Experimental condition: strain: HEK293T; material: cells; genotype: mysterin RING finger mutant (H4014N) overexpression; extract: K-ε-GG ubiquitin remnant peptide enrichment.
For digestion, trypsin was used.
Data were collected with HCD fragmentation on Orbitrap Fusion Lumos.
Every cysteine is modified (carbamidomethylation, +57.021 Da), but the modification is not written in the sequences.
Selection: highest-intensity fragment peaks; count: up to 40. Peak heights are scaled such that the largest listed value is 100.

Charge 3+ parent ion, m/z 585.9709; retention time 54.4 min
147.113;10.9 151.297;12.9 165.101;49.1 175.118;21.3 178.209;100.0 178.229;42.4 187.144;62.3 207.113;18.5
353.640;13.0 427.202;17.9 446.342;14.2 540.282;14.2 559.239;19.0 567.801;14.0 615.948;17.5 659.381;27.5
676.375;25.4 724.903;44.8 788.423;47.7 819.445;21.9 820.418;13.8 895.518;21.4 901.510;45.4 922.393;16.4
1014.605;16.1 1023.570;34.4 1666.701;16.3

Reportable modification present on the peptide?
Yes, it carries a diglycine remnant of ubiquitin on K9.

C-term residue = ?
R = arginine.

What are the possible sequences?
FCPSIQGAK(+114.04)IIHDR
Confidence in the match: confident

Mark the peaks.
y12²⁺ 724.90 | y8 1023.57 | y11²⁺ 676.38 | y6 895.52 | y1 175.12 | y3 427.20 | y4 540.28 | y9-NH3²⁺ 567.80

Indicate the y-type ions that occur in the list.
y1, y3, y4, y6, y8, y11 and y12.

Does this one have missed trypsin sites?
There are none.

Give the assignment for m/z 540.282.
m/z 540.282 is assigned as y4, that is, the last 4 residues (IHDR), charge 1+.